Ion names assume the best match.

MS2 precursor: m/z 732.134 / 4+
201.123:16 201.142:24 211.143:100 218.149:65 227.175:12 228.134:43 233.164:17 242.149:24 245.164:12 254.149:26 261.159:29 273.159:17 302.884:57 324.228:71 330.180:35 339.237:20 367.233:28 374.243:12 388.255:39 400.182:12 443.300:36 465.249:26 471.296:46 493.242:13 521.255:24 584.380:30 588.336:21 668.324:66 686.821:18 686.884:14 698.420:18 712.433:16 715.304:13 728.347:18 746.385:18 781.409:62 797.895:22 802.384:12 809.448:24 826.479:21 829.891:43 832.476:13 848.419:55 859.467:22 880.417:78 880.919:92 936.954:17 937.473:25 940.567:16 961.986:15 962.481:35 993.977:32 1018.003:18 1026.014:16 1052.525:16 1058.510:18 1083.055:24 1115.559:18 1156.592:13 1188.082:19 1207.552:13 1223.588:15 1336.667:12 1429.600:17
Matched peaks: {"218.149": "y2", "388.255": "y4", "588.336": "y6", "829.891": "y15++", "880.417": "y16++", "936.954": "y17++", "993.977": "y18++", "1188.082": "y21++", "228.134": "b2", "698.420": "b6", "201.123": "y2-NH3", "797.895": "y15-CH4SO++", "848.419": "y16-CH4SO++", "961.986": "y18-CH4SO++", "242.149": "int. GIA", "324.228": "int. IPL", "374.243": "int. LLF", "471.296": "int. PLLF", "584.380": "int. PLLFL", "712.433": "int. PLLFLQ", "880.919": "y16++ isotope"}
Assignment: NIPLLFLQNITGFM[+15.9949]VGRDYEAEGIAK - 0.90
PTMs: oxidation on M14 | Formula: C133H209N33O39S | Calculated mass: 2924.5106 Da | Explained intensity: 43% | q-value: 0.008 | From protein: Methylcrotonoyl-CoA carboxylase beta chain, mitochondrial (Mccc2, Q3ULD5) | Residues: 395-420 | Taxon: Mus musculus | Stretches of unproven order: N1-I2, P3-L5, L7-Q8, G12-E20, A21-E22, G23-I24, A25-K26

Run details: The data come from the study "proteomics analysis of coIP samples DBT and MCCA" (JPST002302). The sample analysed here came from Mus musculus. Conditions of this sample: treatment: anti-MCCA antibody pull-down. Proteins were digested with trypsin. Peptides were fragmented with HCD and the spectra were recorded on Q Exactive.